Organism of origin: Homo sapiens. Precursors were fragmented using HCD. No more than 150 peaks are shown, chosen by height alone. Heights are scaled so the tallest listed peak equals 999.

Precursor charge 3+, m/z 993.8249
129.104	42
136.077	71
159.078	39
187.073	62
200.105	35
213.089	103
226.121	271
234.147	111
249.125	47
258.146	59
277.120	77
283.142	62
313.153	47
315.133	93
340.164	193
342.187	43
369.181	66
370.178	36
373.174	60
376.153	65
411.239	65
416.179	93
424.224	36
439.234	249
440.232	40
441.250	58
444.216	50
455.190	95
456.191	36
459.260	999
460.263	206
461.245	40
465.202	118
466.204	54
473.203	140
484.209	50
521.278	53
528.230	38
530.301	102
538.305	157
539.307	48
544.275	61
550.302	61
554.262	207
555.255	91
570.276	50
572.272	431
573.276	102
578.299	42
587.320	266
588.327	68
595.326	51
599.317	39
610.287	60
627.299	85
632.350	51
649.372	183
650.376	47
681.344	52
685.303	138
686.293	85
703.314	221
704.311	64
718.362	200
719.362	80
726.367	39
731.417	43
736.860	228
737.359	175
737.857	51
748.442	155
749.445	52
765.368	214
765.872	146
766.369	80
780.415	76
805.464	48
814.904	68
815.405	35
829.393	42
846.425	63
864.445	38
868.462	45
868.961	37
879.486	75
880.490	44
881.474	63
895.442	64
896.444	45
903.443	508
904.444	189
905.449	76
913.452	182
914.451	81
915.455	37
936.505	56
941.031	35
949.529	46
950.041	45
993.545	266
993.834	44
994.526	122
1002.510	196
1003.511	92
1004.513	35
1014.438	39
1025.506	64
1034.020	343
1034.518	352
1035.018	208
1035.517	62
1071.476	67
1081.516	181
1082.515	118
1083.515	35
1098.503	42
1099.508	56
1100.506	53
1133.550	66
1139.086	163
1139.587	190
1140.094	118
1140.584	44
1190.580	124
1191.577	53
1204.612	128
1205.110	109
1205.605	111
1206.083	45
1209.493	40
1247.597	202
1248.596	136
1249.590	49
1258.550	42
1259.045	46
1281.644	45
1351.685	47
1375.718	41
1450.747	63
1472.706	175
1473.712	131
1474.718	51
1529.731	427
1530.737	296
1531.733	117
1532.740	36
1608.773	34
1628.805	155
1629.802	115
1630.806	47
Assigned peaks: 234.147: y2 +SK; 459.260: y4 +PQ; 530.301: y5 +A; 587.320: y6 +G; 718.362: y7 +M; 846.425: y8 +Q; 903.443: y9 +G; 1002.510: y10 +V; 1133.550: y11 +M; 1190.580: y12 +G; 1247.597: y13 +G; 1472.706: y15 +PQ; 736.860: y15^2+; 1529.731: y16 +G; 765.368: y16^2+; 1628.805: y17 +V; 814.904: y17^2+; 864.445: y18^2+ +V; 1034.020: y21^2+ +PQN; 1139.086: y23^2+ +PL; 1204.612: y24^2+ +M; 187.073: b2 +N(+0.98)A; 315.133: b3 +Q; 416.179: b4 +T; 473.203: b5 +G; 572.272: b6 +V; 703.314: b7 +M; 913.452: b9 +PL; 1351.685: b13; 1450.747: b14 +V; 129.104: y1-H2O; 441.250: y4-H2O; 829.393: y8-NH3; 1025.506: y21-NH3^2+; 455.190: b5-H2O; 554.262: b6-H2O; 685.303: b7-H2O; 686.293: b7-NH3; 895.442: b9-H2O; 159.078: a2; 544.275: a6; 993.834: precursor^3+; 200.105: internal-AQ; 226.121: internal-PQ; 258.146: internal-TGV; 283.142: internal-GPQ; 313.153: internal-PQS; 340.164: internal-PQN; 342.187: internal-MPL; 439.234: internal-PQNV; 538.305: internal-PQNVV; 550.302: internal-PLPQN; 570.276: internal-PQGGMV; 595.326: internal-PQNVVG; 649.372: internal-PLPQNV; 456.191: b5-H2O 13C; 460.263: y4 13C; 539.307: internal-PQNVV 13C; 573.276: b6 13C; 588.327: y6 13C; 650.376: internal-PLPQNV 13C; 704.311: b7 13C; 719.362: y7 13C; 737.359: y15^2+ 13C; 737.857: y15^2+ 13C2; 765.872: y16^2+ 13C; 766.369: y16^2+ 13C2; 815.405: y17^2+ 13C; 896.444: b9-H2O 13C; 904.444: y9 13C; 905.449: y9 13C2; 914.451: b9 13C; 915.455: b9 13C2; 1003.511: y10 13C; 1004.513: y10 13C2; 1034.518: y21^2+ 13C; 1035.018: y21^2+ 13C2; 1035.517: y21^2+ 13C3; 1139.587: y23^2+ 13C; 1140.094: y23^2+ 13C2; 1191.577: y12 13C; 1205.110: y24^2+ 13C; 1205.605: y24^2+ 13C2; 1248.596: y13 13C; 1249.590: y13 13C2; 1473.712: y15 13C; 1474.718: y15 13C2; 1530.737: y16 13C; 1531.733: y16 13C2; 1532.740: y16 13C3; 1629.802: y17 13C; 1630.806: y17 13C2
Peptide call: N(+0.98)AQTGVMPLPQNVVGPQGGMVGQMGAPQSK
Probability correct: 0.85
Competing matches: NAQ(+0.98)TGVMPLPQNVVGPQGGMVGQMGAPQSK (prob. 0.15)
Localization is not certain.
Mods: deamidation on N1
Cleavages seen: 22 of 29
Protein match: Stromal membrane-associated protein 1 (SMAP1, Q8IYB5)
Observed mass: 2978.453 Da